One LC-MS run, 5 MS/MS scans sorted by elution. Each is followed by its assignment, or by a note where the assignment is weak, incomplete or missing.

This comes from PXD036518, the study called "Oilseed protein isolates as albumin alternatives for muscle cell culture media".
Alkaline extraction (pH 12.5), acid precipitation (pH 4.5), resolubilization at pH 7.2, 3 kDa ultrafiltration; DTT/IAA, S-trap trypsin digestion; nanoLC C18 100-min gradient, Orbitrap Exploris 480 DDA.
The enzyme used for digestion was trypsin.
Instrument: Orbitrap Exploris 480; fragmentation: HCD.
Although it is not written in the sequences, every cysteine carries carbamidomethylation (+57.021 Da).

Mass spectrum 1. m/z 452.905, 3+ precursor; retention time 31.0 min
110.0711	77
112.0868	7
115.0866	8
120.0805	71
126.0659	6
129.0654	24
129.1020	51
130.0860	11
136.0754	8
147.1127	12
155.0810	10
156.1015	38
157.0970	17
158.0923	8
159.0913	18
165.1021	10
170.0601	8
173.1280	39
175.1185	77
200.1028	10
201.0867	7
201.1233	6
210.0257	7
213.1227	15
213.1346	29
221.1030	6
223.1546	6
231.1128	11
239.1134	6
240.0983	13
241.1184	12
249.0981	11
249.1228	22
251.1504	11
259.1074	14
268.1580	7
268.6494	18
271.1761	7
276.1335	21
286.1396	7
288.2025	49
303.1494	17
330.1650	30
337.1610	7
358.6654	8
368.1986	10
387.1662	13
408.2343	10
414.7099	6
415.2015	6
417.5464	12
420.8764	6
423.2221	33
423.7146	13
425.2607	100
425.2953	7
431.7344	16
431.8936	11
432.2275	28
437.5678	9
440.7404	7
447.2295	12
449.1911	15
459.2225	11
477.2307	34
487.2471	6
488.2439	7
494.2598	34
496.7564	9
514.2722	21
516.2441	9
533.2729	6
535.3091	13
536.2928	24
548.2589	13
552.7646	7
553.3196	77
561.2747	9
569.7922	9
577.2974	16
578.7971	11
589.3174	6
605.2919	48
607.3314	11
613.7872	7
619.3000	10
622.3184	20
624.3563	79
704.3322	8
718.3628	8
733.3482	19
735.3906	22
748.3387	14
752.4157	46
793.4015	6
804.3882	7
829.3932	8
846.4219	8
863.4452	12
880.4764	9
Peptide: K(+72.02)EFQQAQHLR
Chance of being right: 45%
Identified fragments: {"imm. H": 110.0711, "imm. R-NH3": 112.0868, "imm. F": 120.0805, "y1-NH3": 158.0923, "a1": 173.1280, "y1": 175.1185, "internal QA": 200.1028, "y3^2": 213.1346, "internal HL-CO": 223.1546, "internal HL": 251.1504, "y4-NH3^2": 268.6494, "y2-NH3": 271.1761, "internal FQ": 276.1335, "y2": 288.2025, "b4^2": 303.1494, "b2": 330.1650, "internal AQH": 337.1610, "b5-NH3^2": 358.6654, "y6-NH3^2": 368.1986, "y3-NH3": 408.2343, "y3": 425.2607, "y7-NH3^2": 432.2275, "y7^2": 440.7404, "precursor-NH3^3": 447.2295, "b3-H2O": 459.2225, "b3": 477.2307, "y8^2": 514.2722, "y4-H2O": 535.3091, "y4-NH3": 536.2928, "y4": 553.3196, "y9-H2O^2": 569.7922, "a4": 577.2974, "y9^2": 578.7971, "b4": 605.2919, "y5-NH3": 607.3314, "y5": 624.3563, "b5": 733.3482, "y6-NH3": 735.3906, "y6": 752.4157, "b6": 804.3882, "y7-NH3": 863.4452, "y7": 880.4764}

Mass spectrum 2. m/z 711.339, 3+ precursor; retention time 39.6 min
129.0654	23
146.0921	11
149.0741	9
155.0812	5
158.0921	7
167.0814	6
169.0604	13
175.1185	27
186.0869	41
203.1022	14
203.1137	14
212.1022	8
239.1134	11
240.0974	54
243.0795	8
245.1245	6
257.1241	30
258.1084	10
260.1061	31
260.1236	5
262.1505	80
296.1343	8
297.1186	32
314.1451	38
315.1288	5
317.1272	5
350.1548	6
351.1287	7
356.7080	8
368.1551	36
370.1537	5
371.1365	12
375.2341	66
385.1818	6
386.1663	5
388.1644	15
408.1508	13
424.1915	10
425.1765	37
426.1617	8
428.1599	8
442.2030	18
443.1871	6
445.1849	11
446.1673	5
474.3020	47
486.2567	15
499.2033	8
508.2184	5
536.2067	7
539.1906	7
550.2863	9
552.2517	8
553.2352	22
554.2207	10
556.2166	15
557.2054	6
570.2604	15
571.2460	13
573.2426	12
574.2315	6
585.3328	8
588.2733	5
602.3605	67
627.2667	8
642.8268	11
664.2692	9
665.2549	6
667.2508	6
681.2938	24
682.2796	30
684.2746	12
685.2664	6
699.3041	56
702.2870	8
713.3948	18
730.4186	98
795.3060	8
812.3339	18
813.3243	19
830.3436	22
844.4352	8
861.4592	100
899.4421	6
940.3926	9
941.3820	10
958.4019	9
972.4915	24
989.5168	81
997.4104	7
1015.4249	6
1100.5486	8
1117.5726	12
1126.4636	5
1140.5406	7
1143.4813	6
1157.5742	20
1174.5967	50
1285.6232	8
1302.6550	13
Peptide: QQQGQQ(+0.98)MQGQQMQQVISR
Chance of being right: 40%
Alternative assignments: QQQGQ(+0.98)QMQGQQMQQVISR - 40%; QQQ(+0.98)GQQMQGQQMQQVISR - 15%
Identified fragments for the leading candidate: {"y1-NH3": 158.0921, "y1": 175.1185, "internal QG": 186.0869, "b2-H2O": 239.1134, "b2-NH3": 240.0974, "y2-NH3": 245.1245, "b2": 257.1241, "internal QQ(+0.98)": 258.1084, "internal MQ": 260.1061, "y2": 262.1505, "internal QQG": 314.1451, "internal GQQ(+0.98)": 315.1288, "internal MQG": 317.1272, "y6-H2O^2": 356.7080, "b3-NH3": 368.1551, "y3": 375.2341, "b3": 385.1818, "internal QQM": 388.1644, "b4-H2O": 424.1915, "b4-NH3": 425.1765, "b4": 442.2030, "internal QGQQ(+0.98)": 443.1871, "internal MQGQ": 445.1849, "internal GQQ(+0.98)M": 446.1673, "y4": 474.3020, "y8-H2O^2": 486.2567, "y9-H2O^2": 550.2863, "b5-H2O": 552.2517, "b5-NH3": 553.2352, "b5": 570.2604, "y5-NH3": 585.3328, "y5": 602.3605, "y11-H2O^2": 642.8268, "b6-H2O": 681.2938, "b6-NH3": 682.2796, "b6": 699.3041, "y6-NH3": 713.3948, "y6": 730.4186, "b7-H2O": 812.3339, "b7-NH3": 813.3243, "b7": 830.3436, "y7-NH3": 844.4352, "y7": 861.4592, "b8-H2O": 940.3926, "b8-NH3": 941.3820, "b8": 958.4019, "y8-NH3": 972.4915, "y8": 989.5168, "b9-H2O": 997.4104, "b9": 1015.4249, "y9-NH3": 1100.5486, "y9": 1117.5726, "b10-NH3": 1126.4636, "b10": 1143.4813, "y10-NH3": 1157.5742, "y10": 1174.5967, "y11-NH3": 1285.6232, "y11": 1302.6550}

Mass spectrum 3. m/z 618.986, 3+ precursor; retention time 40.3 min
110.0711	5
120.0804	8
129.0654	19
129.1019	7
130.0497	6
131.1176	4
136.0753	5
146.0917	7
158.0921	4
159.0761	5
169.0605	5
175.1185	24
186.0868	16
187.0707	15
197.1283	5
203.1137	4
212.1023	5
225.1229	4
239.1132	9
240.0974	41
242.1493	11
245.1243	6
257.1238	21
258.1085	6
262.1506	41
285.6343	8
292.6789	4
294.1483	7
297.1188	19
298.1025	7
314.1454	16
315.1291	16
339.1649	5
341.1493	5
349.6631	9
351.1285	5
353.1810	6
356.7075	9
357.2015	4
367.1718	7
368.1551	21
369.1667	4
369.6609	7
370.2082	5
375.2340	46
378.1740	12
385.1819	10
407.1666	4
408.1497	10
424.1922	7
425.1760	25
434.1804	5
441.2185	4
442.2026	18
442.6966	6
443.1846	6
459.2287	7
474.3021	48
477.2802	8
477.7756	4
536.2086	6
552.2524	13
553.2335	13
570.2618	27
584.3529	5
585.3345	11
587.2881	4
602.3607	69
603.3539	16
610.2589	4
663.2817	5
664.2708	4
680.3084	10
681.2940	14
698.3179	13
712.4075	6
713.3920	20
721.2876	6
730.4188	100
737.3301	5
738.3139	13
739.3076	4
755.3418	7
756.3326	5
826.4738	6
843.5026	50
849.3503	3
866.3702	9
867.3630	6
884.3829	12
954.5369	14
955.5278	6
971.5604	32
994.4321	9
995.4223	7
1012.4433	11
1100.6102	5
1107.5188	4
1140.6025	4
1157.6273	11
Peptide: QQQGQQGQ(+0.98)QLQQVISR
Chance of being right: 99%
Identified fragments: {"y1-NH3": 158.0921, "internal GQ(+0.98)-CO": 159.0761, "y1": 175.1185, "internal QG": 186.0868, "internal GQ(+0.98)": 187.0707, "b2-H2O": 239.1132, "b2-NH3": 240.0974, "internal QL": 242.1493, "y2-NH3": 245.1243, "b2": 257.1238, "internal Q(+0.98)Q": 258.1085, "y2": 262.1506, "y5-H2O^2": 292.6789, "internal QQG": 314.1454, "internal QGQ(+0.98)": 315.1291, "y6-H2O^2": 356.7075, "y6-NH3^2": 357.2015, "b3-H2O": 367.1718, "b3-NH3": 368.1551, "internal QLQ": 370.2082, "y3": 375.2340, "b3": 385.1819, "b4-H2O": 424.1922, "b4-NH3": 425.1760, "b4": 442.2026, "internal QQGQ(+0.98)": 443.1846, "y4": 474.3021, "y8-H2O^2": 477.2802, "y8-NH3^2": 477.7756, "b5-H2O": 552.2524, "b5-NH3": 553.2335, "b5": 570.2618, "y5-H2O": 584.3529, "y5-NH3": 585.3345, "y5": 602.3607, "b6-H2O": 680.3084, "b6-NH3": 681.2940, "b6": 698.3179, "y6-H2O": 712.4075, "y6-NH3": 713.3920, "y6": 730.4188, "b7-H2O": 737.3301, "b7-NH3": 738.3139, "b7": 755.3418, "y7-NH3": 826.4738, "y7": 843.5026, "b8-H2O": 866.3702, "b8-NH3": 867.3630, "b8": 884.3829, "y8-NH3": 954.5369, "y8": 971.5604, "b9-H2O": 994.4321, "b9-NH3": 995.4223, "b9": 1012.4433, "y9": 1100.6102, "b10-H2O": 1107.5188, "y10-NH3": 1140.6025, "y10": 1157.6273}

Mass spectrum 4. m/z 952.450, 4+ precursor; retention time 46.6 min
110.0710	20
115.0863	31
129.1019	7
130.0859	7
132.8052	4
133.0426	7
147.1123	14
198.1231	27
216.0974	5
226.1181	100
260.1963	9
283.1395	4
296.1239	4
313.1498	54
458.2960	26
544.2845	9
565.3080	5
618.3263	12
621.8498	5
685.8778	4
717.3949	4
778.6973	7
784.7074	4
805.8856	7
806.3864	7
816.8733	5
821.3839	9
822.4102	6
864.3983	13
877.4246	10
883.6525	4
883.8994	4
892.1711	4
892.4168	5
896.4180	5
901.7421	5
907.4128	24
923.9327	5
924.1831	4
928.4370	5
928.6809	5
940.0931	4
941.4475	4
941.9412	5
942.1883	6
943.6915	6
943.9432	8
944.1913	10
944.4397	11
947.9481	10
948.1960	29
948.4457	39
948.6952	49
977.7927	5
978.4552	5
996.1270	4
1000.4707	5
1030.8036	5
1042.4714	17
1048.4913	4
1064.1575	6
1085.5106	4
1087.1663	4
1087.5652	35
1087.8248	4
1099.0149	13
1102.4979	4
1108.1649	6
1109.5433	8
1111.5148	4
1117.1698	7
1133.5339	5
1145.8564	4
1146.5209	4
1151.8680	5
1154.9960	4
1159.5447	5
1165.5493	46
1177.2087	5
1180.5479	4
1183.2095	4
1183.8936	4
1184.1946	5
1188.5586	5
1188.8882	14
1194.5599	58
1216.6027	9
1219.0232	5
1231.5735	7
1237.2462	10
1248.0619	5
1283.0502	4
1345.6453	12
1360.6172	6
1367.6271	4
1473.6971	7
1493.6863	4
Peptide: PQSPQQRPPLLQQCCNELHQEEPLCVCPTLK + a sodium ion in place of a proton (+21.982 Da) (site open)
Chance of being right: 90%
Identified fragments: {"imm. H": 110.0710, "y1-H2O": 129.1019, "y1-NH3": 130.0859, "imm. C(cam)": 133.0426, "y1": 147.1123, "a2": 198.1231, "internal QS": 216.0974, "b2": 226.1181, "y2": 260.1963, "b3-NH3": 296.1239, "b3": 313.1498, "y4": 458.2960, "y9^2": 544.2845, "b10^2": 565.3080, "y5": 618.3263, "b11^2": 621.8498, "b12^2": 685.8778, "y6": 717.3949, "b19^3": 778.6973, "y13^2": 805.8856, "y13^2 M+1": 806.3864, "b20^3": 821.3839, "b21^3": 864.3983, "y7": 877.4246, "b22^3": 907.4128, "precursor-H2O^4": 947.9481, "precursor-NH3^4": 948.1960, "precursor-NH3^4 M+1": 948.4457, "precursor-NH3^4 M+2": 948.6952, "b25^3": 1030.8036, "b17^2": 1042.4714, "y9": 1087.5652, "b18^2": 1099.0149, "b27^3": 1117.1698, "y18^2": 1154.9960, "y28^3": 1165.5493, "b29^3": 1183.2095, "y29^3": 1194.5599, "y10": 1216.6027, "y19^2": 1219.0232, "b20^2": 1231.5735, "y30^3": 1237.2462, "y20^2": 1283.0502, "y11": 1345.6453, "b22^2": 1360.6172, "y12": 1473.6971}

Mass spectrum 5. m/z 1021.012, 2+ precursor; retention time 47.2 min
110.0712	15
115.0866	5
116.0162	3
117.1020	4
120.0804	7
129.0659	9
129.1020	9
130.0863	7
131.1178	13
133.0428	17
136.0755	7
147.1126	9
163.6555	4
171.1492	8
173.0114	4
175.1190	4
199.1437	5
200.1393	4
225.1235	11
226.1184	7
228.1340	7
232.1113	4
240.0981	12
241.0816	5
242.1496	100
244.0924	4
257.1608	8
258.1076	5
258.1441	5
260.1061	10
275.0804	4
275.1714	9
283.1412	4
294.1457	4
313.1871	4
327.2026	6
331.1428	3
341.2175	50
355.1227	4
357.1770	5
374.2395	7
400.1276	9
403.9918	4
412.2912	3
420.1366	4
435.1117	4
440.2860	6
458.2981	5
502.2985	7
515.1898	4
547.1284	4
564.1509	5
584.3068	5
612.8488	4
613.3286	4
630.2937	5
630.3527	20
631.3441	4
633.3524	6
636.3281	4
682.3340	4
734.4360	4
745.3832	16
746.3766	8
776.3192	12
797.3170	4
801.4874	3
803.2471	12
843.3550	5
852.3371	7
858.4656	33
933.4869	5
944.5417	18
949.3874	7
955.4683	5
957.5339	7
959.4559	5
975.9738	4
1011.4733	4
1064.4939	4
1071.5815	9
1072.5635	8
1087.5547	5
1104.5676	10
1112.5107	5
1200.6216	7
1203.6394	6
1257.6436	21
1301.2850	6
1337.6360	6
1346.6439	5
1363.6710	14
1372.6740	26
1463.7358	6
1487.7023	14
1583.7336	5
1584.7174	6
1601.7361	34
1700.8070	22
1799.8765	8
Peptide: IQVVNDN(+0.98)GQN(+0.98)VLDQQVQK
Chance of being right: 75%
Alternative assignments: IQVVNDN(+0.98)GQ(+0.98)NVLDQQVQK - 25%
Identified fragments for the leading candidate: {"y1-H2O": 129.1020, "y1-NH3": 130.0863, "y1": 147.1126, "internal VV-CO": 171.1492, "internal VV": 199.1437, "internal QV-CO": 200.1393, "b2-NH3": 225.1235, "internal QV": 228.1340, "b2": 242.1496, "internal QN(+0.98)": 244.0924, "y2-H2O": 257.1608, "y2-NH3": 258.1441, "y2": 275.1714, "internal VVN": 313.1871, "internal QVV": 327.2026, "b3": 341.2175, "internal LDQ": 357.1770, "y3": 374.2395, "a4": 412.2912, "b4": 440.2860, "y4": 502.2985, "y5-NH3": 613.3286, "y5": 630.3527, "y6": 745.3832, "y7": 858.4656, "y17-H2O^2": 955.4683, "y8": 957.5339, "y9": 1072.5635, "y10": 1200.6216, "y11": 1257.6436, "y12": 1372.6740, "y13": 1487.7023, "y14-H2O": 1583.7336, "y14-NH3": 1584.7174, "y14": 1601.7361, "y15": 1700.8070, "y16": 1799.8765}